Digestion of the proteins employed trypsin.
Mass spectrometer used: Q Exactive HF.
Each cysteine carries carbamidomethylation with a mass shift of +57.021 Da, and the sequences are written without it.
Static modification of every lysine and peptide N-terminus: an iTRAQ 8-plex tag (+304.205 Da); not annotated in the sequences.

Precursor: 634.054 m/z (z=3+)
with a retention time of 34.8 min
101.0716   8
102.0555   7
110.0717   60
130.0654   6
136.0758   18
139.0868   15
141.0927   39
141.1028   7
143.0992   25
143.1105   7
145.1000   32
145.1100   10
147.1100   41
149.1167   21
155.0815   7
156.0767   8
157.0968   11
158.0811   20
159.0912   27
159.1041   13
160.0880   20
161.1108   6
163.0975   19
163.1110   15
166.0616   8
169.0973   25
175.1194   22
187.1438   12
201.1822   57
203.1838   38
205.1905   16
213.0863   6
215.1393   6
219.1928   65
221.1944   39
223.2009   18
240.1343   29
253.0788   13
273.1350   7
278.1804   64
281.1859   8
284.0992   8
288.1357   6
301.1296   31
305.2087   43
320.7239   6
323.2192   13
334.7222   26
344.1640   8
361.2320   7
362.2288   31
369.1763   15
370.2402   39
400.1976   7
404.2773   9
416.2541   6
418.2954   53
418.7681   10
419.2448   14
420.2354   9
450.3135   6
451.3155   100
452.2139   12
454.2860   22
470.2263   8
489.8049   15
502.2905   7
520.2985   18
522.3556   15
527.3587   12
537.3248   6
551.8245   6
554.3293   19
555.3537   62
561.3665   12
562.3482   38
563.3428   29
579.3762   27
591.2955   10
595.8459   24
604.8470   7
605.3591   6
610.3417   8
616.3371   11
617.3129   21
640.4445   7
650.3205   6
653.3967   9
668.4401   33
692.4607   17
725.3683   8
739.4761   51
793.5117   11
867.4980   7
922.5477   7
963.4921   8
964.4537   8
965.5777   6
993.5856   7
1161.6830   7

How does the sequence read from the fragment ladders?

Precursor at m/z 634.054 and 3+, hence neutral mass 1899.140 Da.

y ions, from the C-terminus, starting at water plus a proton (19.018):
y1 451.3155: +432.2977 = K(+304.21)
y2 579.3762: +128.0607 = Q
y3 692.4607: +113.0845 = L/I
y4 793.5117: +101.0510 = T
y5 922.5477: +129.0360 = E
y6 993.5856: +71.0379 = A
y8 1161.6830: +168.0974 = perhaps A + P (order unknown)
Spacing between the final y ion and MH+: 738.46 = a gap (residues unknown)

Start at 1.007 (a proton) and follow the b series from the N-terminus:
b1 418.2954: +417.2881 = L/I with the terminal +304.21
b2 555.3537: +137.0583 = H
b3 668.4401: +113.0864 = L/I
b4 739.4761: +71.0360 = A

Combined: LHLA<168.0974>AETLQK. These steps give only the mass of each gap. Read L as L or I.

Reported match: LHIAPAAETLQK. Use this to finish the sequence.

PA accounts for the 168.0974 gap (calc. 168.090).
Whole peptide: calculated 1899.140 Da, measured 1899.140.

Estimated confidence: 99%
Assigned peaks:
101.0716,immonium Q
102.0555,immonium E
110.0717,immonium H
240.1343,internal-APA
278.1804,b2++
334.7222,b3++
361.2320,b4-H2O++
369.1763,internal-PAAE
370.2402,b4++
418.2954,b1
418.7681,b5++
451.3155,y1
454.2860,b6++
470.2263,internal-PAAET
489.8049,b7++
527.3587,a2
554.3293,b8++
555.3537,b2
561.3665,y2-H2O
562.3482,y2-NH3
579.3762,y2
595.8459,b9-H2O++
604.8470,b9++
640.4445,a3
668.4401,b3
692.4607,y3
739.4761,b4
793.5117,y4
922.5477,y5
993.5856,y6
1161.6830,y8